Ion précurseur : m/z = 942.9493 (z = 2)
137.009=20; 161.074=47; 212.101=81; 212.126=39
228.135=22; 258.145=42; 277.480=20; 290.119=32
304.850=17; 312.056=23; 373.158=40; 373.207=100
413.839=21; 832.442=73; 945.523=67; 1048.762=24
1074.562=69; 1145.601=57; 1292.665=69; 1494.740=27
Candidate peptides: none found
Neutral mass: 1883.884 Da

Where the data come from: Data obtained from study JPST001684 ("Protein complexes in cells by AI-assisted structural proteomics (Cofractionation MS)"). Organism(s): Bacillus subtilis subsp. subtilis str. 168. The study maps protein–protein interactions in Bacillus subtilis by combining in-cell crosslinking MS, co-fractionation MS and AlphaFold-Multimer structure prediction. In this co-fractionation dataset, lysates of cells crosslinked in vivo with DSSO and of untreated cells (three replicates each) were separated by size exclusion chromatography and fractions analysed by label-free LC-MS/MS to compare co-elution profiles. Recorded for this sample: strain: 168. The protease here was trypsin. Analysis was carried out on Q Exactive.